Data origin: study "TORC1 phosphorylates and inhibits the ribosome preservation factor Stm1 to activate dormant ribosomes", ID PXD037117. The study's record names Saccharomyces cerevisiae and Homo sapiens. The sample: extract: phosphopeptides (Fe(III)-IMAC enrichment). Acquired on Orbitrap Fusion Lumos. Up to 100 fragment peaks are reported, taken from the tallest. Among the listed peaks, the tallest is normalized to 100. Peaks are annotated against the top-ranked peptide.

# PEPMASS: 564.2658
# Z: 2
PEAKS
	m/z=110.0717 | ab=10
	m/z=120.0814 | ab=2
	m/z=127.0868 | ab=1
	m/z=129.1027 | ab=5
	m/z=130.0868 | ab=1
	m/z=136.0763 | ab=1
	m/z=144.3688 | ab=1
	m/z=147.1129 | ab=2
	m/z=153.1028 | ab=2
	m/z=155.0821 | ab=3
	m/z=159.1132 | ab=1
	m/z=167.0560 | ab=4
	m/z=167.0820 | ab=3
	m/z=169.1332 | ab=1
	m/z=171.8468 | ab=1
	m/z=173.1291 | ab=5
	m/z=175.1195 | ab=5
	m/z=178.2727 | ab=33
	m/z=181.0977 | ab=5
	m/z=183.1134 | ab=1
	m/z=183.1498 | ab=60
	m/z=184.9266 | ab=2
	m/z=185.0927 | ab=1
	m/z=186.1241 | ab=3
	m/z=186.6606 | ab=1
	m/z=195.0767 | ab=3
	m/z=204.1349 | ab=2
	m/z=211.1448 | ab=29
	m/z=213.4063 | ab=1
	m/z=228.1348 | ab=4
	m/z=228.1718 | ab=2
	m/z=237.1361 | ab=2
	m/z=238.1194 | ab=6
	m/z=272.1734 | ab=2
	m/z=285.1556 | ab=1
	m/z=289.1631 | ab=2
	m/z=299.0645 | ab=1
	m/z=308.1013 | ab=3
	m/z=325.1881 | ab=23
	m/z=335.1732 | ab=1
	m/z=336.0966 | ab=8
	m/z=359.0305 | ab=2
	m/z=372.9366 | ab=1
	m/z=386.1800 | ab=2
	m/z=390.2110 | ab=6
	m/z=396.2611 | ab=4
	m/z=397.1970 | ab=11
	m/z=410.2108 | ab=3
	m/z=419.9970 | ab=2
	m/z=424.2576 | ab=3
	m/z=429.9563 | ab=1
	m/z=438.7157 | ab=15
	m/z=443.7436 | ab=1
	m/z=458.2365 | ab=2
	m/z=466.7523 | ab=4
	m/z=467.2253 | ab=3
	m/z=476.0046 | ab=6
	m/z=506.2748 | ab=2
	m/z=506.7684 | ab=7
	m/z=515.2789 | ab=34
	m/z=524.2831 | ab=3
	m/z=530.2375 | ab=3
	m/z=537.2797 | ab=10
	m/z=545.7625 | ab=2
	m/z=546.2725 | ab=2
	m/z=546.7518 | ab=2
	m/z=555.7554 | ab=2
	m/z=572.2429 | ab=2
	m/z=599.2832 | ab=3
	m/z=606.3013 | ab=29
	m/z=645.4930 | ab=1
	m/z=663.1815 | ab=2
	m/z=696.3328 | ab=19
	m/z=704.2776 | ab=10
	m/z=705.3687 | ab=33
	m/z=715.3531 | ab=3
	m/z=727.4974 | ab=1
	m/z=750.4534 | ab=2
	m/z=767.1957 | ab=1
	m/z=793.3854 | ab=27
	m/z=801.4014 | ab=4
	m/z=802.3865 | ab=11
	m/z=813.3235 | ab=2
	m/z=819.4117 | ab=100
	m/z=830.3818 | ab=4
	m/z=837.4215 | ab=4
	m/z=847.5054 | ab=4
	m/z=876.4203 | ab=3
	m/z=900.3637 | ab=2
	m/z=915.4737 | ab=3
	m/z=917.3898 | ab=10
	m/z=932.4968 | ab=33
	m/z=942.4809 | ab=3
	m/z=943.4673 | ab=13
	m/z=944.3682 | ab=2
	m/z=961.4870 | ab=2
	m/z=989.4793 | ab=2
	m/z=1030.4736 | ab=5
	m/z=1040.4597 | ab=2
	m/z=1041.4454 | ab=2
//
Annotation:
imm(F)	120.0814
y_1+	175.1195
a_2+	183.1498
b_2+	211.1448
internal LN	228.1348
y_2+	289.1631
b_3+	325.1881
y_3+	390.2110
a_4+	396.2611
y_7-H3PO4++	410.2108
b_4+	424.2576
y_8-H3PO4++	466.7523
precursor-H3PO4++	515.2789
y_4+	537.2797
precursor-NH3++	555.7554
y_5-H3PO4+	606.3013
y_5+	704.2776
y_6-H3PO4+	705.3687
y_7-H3PO4+	819.4117
y_7-NH3+	900.3637
y_7+	917.3898
y_8-H3PO4+	932.4968
y_8+	1030.4736
What it could be:
1. PLNVS(ph)FTNR 99%
Modifications: phosphorylation on S5
Formula: C46H75N14O17P
Theoretical neutral mass: 1126.5172 Da
Precursor mass error: -0.2 ppm
Cleavages seen: 8 of 8